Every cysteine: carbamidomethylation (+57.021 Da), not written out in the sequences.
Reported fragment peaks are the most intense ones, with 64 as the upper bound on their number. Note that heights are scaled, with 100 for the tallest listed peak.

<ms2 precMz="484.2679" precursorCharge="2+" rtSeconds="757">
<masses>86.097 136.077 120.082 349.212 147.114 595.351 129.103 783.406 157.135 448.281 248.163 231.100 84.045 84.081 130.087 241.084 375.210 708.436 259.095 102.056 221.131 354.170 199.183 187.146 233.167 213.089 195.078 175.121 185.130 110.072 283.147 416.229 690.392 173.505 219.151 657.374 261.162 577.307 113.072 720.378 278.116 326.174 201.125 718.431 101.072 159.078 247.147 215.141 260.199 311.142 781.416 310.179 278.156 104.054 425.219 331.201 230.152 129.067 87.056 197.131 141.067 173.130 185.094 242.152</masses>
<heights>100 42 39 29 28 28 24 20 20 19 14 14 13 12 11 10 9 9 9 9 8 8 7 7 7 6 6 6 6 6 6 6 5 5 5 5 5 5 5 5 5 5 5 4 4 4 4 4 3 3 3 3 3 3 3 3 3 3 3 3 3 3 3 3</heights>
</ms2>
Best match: EEIFVTTK picked at isotope +1 - 90% or ALGSTLSYR - 5%
More than one sequence is compatible with the scan.
Explained intensity: 62%
Neutral mass: 966.521 Da (M+1 peak)
Residues whose order the peaks leave open: none
Identified fragments (best match): 86.10 L/I immonium | 120.08 F immonium | 349.21 y3 | 147.11 y1 | 595.35 y5 | 129.10 y1-H2O | 448.28 y4 | 248.16 y2 | 231.10 a2 | 84.05 E-H2O immonium | 84.08 K-NH3 immonium | 130.09 y1-NH3 | 241.08 b2-H2O | 708.44 y6 | 259.10 b2 | 102.06 a1 | 354.17 b3-H2O | 233.17 int(IF-CO) | 219.15 int(FV-CO) | 261.16 int(IF) | 201.13 int(VT) | 247.15 int(FV) | 331.20 y3-H2O | 230.15 y2-H2O | 173.13 int(VT-CO)

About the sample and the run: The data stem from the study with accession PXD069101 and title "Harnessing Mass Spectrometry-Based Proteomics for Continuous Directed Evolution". This sample is of Saccharomyces cerevisiae origin. Yeast OrthoRep populations carrying the Arabidopsis methionine synthases AtMS1 or AtMS2 were continuously evolved under rising selenomethionine in methionine-free medium. Label-free untargeted proteomics compared evolved with unevolved (starter) populations of each enzyme to assess target enzyme abundance and host methionine metabolic adaptation. Proteins were cut into peptides with trypsin. Fragmentation mode: HCD.